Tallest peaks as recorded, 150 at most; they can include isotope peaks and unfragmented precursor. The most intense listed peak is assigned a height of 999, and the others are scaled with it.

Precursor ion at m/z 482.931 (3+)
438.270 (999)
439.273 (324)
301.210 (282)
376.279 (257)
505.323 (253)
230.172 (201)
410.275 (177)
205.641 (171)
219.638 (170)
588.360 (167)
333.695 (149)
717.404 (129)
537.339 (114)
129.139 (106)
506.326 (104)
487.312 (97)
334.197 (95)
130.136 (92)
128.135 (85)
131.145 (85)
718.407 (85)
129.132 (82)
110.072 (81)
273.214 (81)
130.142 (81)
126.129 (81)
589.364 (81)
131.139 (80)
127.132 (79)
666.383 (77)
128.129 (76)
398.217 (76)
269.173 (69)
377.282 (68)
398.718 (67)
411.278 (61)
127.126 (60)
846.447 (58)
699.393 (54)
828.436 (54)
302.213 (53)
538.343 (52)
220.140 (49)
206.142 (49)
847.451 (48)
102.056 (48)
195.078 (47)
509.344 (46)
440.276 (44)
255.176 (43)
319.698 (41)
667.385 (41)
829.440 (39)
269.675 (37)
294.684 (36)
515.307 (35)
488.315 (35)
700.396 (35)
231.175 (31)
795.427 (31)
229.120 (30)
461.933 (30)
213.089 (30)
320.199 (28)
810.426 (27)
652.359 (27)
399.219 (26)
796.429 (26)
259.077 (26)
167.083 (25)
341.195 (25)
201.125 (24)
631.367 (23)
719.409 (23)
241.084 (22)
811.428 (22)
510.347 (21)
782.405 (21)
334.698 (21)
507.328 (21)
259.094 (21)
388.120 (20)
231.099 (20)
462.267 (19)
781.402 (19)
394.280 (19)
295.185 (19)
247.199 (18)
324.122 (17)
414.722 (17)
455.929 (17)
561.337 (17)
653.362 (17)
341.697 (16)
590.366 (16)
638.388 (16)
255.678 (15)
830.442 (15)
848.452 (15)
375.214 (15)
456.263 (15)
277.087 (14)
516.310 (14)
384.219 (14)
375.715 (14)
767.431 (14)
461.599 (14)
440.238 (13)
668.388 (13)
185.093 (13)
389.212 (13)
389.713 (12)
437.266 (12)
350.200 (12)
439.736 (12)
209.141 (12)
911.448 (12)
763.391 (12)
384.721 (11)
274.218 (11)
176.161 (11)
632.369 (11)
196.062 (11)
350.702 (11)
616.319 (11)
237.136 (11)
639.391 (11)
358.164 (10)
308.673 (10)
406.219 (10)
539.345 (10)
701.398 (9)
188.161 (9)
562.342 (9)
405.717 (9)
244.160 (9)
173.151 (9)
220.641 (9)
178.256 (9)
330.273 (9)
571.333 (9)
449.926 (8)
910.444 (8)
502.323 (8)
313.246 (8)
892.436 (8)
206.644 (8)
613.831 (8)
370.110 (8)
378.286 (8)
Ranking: {"(+229.16)-AHVEEM(+15.99)EK(+229.16)": "99%"}
PTMs: a TMT 6/10/11-plex tag on the N-terminus, oxidation on M6 and a TMT 6/10/11-plex tag on K8
Chemical formula: C56[13C]8H105N13[15N]2O20S
Backbone bonds with an ion: 7 of 7
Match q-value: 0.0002
Protein match: DNA gyrase subunit A (gyrA, B8FXX1)
Protein positions: 248-255
Organism: Desulfitobacterium hafniense
Measured neutral mass: 1445.771 Da
Residues whose order the peaks leave open: none
Peak labels: imm E (102.056); imm H (110.072); reporter ion (126.129); reporter ion (127.126); reporter ion (127.132); reporter ion (128.129); reporter ion (128.135); reporter ion (129.132); reporter ion (129.139); reporter ion (130.136); reporter ion (130.142); reporter ion (131.139); reporter ion (131.145); int(VE-CO) (201.125); int(HV-CO) (209.141); b2++ (219.638); b2++ isotope (220.140); b2++ 2nd isotope (220.641); int(VE) (229.120); intact tag (230.172); int(EE-CO) (231.099); intact tag isotope (231.175); int(HV) (237.136); int(EE-H2O) (241.084); y2-H2O++ (244.160); int(EM(+15.99)-H2O) (259.077); int(EE) (259.094); b3++ (269.173); b3++ isotope (269.675); a1 (273.214); a1 isotope (274.218); int(EM(+15.99)) (277.087); b1 (301.210); b1 isotope (302.213); b4++ (333.695); b4++ isotope (334.197); b4++ 2nd isotope (334.698); int(VEE) (358.164); y1 (376.279); y1 isotope (377.282); y1 2nd isotope (378.286); b5-H2O++ (389.212); b5-H2O++ isotope (389.713); b5++ (398.217); b5++ isotope (398.718); b5++ 2nd isotope (399.219); a2 (410.275); a2 isotope (411.278); b2 (438.270); b2 isotope (439.273); b2 2nd isotope (440.276); p-CH4SO+++ (461.599); y2-H2O (487.312); y2-H2O isotope (488.315); y2 (505.323); y2 isotope (506.326); y2 2nd isotope (507.328); a3 (509.344); a3 isotope (510.347); b3 (537.339); b3 isotope (538.343); b3 2nd isotope (539.345); y3-CH4SO (588.360); y3-CH4SO isotope (589.364); y3-CH4SO 2nd isotope (590.366); a4 (638.388); a4 isotope (639.391); y3 (652.359); y3 isotope (653.362); b4 (666.383); b4 isotope (667.385); b4 2nd isotope (668.388); y4-CH4SO (717.404); y4-CH4SO isotope (718.407); y4-CH4SO 2nd isotope (719.409); y4-H2O (763.391); a5 (767.431); y4 (781.402); b5 (795.427); b5 isotope (796.429); y5-CH4SO (846.447); y5-CH4SO isotope (847.451); y5-CH4SO 2nd isotope (848.452); y5-H2O (892.436); y5 (910.444)

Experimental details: Organism: Desulfitobacterium hafniense DCB-2. Conditions of this sample: strain: DCB-2; material: cells; extract: OFF-Gel peptide fraction; fraction: 02. Proteins were subjected to digestion with trypsin. The peptide ions were fragmented by HCD; the mass spectrometer was Orbitrap Fusion Lumos.